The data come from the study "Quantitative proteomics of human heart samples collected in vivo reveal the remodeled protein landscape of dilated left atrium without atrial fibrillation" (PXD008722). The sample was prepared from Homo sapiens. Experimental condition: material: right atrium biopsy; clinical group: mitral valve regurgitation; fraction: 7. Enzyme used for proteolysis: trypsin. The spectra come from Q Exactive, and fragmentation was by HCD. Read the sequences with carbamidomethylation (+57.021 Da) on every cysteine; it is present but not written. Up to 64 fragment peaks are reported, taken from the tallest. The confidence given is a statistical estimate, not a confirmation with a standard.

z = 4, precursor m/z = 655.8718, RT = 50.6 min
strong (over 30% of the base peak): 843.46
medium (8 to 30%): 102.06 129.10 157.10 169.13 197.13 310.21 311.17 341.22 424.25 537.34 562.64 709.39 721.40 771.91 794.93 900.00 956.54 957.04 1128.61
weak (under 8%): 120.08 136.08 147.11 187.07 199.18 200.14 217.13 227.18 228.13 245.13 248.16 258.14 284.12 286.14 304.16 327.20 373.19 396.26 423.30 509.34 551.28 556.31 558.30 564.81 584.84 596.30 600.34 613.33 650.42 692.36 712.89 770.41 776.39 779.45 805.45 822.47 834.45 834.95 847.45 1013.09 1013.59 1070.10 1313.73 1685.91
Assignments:
843.46 → y(14)++
562.64 → y(14)+++
169.13 → int PV-CO
900.00 → y(15)++
197.13 → int PV
311.17 → int PVN
721.40 → y(12)++
129.10 → a(2)+
157.10 → b(2)+
957.04 → y(16)++ isotope
424.25 → int PVNL
341.22 → int NLL
537.34 → int PVNLL
956.54 → y(16)++
794.93 → y(13)++
102.06 → immonium E
1128.61 → y(9)+
709.39 → b(7)+
1070.10 → y(18)++
834.95 → y(14)-NH3++
217.13 → int PF-CO
227.18 → int LL
199.18 → int LL-CO
228.13 → int NL
600.34 → y(15)+++
286.14 → b(3)+
834.45 → y(14)-H2O++
650.42 → int PVNLLI
373.19 → int PFQ
200.14 → int NL-CO
120.08 → immonium F
187.07 → int GE
822.47 → b(8)+
564.81 → y(9)++
147.11 → y(1)+
712.89 → y(12)-NH3++
1013.59 → y(17)++ isotope
245.13 → int PF
596.30 → b(6)+
248.16 → y(2)+
558.30 → int PFQGK
1685.91 → y(14)+
1313.73 → y(11)+
284.12 → int GEP
551.28 → y(4)+
327.20 → int VNL
1013.09 → y(17)++
258.14 → a(3)+
692.36 → b(7)-NH3+
805.45 → b(8)-NH3+
Best match: VGEPVNLLIPFQGKPRPQVTW[Oxidation]TK
P(correct): 0.70
Precursor neutral mass: 2619.458 Da